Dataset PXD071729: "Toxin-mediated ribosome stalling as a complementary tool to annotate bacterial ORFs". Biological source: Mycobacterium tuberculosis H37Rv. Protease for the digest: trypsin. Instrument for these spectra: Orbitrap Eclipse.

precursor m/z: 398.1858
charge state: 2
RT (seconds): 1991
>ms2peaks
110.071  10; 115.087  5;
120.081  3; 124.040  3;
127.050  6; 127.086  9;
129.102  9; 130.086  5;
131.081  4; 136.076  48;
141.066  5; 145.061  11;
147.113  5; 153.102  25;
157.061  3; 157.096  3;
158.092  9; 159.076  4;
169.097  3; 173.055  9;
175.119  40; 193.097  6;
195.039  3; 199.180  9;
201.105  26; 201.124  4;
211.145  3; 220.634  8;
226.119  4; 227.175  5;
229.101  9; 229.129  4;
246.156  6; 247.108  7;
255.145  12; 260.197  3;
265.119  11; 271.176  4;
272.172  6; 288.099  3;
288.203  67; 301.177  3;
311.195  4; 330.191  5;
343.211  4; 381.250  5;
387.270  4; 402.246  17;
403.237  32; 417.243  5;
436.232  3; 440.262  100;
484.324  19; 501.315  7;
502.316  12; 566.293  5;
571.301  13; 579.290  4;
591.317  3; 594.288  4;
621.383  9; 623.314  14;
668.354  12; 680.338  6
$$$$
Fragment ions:
  175.119 y1 +R
  288.203 y2 +I
  566.293 y4 +YD
  623.314 y5 +G
  680.338 y6 +G
  173.055 b2 +DG
  158.092 y1-NH3
  271.176 y2-NH3
  145.061 a2
  136.076 immonium Y
Plausible peptides:
- DGGYDIR: 0.99
PTMs: none; Molecular formula: C33H50N10O13; Theoretical neutral mass: 794.3559 Da; Cleavages seen: 5 of 6; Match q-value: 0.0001; Protein: Trehalose synthase/amylase TreS (treS, P9WQ19); Protein positions: 98-104; Order not fixed by the main ion series: Y4-D5